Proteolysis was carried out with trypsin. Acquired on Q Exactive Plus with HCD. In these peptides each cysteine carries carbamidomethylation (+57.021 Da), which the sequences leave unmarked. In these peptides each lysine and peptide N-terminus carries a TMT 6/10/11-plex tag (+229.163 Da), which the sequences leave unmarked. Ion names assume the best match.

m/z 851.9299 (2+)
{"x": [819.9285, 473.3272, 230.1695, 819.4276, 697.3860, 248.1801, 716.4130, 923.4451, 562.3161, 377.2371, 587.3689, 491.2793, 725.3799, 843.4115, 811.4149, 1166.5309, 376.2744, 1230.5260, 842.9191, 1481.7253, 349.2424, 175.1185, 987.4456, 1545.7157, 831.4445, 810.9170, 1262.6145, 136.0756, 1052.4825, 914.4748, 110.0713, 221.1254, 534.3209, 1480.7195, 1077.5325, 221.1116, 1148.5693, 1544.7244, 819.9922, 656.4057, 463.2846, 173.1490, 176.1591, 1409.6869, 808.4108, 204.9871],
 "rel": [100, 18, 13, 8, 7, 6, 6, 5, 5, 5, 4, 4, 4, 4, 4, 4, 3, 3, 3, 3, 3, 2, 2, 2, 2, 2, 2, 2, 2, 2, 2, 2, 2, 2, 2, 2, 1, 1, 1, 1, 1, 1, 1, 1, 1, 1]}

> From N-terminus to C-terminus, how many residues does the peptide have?
Length: 10 residues.

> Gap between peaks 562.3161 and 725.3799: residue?
The residue matching the gap of 163.0638 is tyrosine (Y), residue mass 163.0633.

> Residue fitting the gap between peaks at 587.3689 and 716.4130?
They sit 129.0441 apart, and that matches glutamate (E) (residue mass 129.0426).

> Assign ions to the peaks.
136.0756 immonium Y | 230.1695 tag ion | 349.2424 a1 | 376.2744 y1 | 377.2371 b1 | 463.2846 a2 | 473.3272 y2 | 491.2793 b2 | 534.3209 a3 | 562.3161 b3 | 587.3689 y3 | 697.3860 a4 | 716.4130 y4 | 725.3799 b4 | 808.4108 b5-CH4SO | 819.9285 prec-CH4SO++ | 831.4445 y5 | 842.9191 prec-H2O++ | 843.4115 prec-NH3++ | 914.4748 y6-CH4SO | 923.4451 b6-CH4SO | 987.4456 b6 | 1052.4825 b7-CH4SO | 1077.5325 y7-CH4SO | 1148.5693 y8-CH4SO | 1166.5309 b8-CH4SO | 1230.5260 b8 | 1262.6145 y9-CH4SO

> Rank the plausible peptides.
FNAYM[Oxidation]DENPK
Conf.: 99%

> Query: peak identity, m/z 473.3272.
The signal at m/z 473.3272 corresponds to y2, namely the last 2 residues (PK), charge 1+.

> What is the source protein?
Glucan biosynthesis protein D (E8L03_05290, A0ABX6NCQ1), residues 316 to 325 (shared; other genes: 1).